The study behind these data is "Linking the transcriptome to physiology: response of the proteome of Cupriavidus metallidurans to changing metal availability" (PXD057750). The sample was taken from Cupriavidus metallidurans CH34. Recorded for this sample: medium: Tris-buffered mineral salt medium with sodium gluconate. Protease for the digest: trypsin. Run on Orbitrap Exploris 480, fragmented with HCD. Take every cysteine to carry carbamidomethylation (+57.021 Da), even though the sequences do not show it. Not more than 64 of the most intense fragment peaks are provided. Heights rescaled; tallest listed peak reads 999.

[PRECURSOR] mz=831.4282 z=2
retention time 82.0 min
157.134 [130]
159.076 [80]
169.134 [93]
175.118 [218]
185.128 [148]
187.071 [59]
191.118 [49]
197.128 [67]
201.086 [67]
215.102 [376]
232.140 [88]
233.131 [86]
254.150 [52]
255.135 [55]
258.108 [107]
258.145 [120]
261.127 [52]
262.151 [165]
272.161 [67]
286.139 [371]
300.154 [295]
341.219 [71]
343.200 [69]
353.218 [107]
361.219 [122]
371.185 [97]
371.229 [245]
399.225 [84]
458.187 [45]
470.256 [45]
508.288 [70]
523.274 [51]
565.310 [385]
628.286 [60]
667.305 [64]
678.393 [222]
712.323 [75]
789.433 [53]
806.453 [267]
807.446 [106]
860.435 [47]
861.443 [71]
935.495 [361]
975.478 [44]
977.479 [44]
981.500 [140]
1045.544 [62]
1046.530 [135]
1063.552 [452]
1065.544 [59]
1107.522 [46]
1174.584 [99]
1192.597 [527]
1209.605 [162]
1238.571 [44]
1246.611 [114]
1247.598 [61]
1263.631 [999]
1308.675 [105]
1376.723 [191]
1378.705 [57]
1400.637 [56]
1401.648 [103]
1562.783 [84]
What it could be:
- VN[Deamidated]AIAEQEQLGFVSR: 0.99
Elemental formula: C72H116N20O25
Theoretical neutral mass: 1660.8420 Da
Precursor mass error: -0.1 ppm
Backbone bonds with an ion: 14 of 14
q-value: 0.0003
Taxon: Cupriavidus metallidurans
Precursor neutral mass: 1660.842 Da
Ions assigned: 175.12 -> y1; 262.15 -> y2; 361.22 -> y3; 508.29 -> y4; 565.31 -> y5; 678.39 -> y6; 806.45 -> y7; 935.50 -> y8; 1063.55 -> y9; 1192.60 -> y10; 1263.63 -> y11; 1376.72 -> y12; 1562.78 -> y14; 215.10 -> b2; 286.14 -> b3; 399.23 -> b4; 470.26 -> b5; 789.43 -> y7-NH3; 1045.54 -> y9-H2O; 1046.53 -> y9-NH3; 523.27 -> y9-H2O²⁺; 1174.58 -> y10-H2O; 1246.61 -> y11-NH3; 258.15 -> a3; 371.23 -> a4; 157.13 -> internal AI-CO; 159.08 -> internal N[Deamidated]A-CO; 185.13 -> internal AI; 187.07 -> internal N[Deamidated]A; 201.09 -> internal AE; 258.11 -> internal EQ; 300.15 -> internal N[Deamidated]AI; 458.19 -> internal AEQE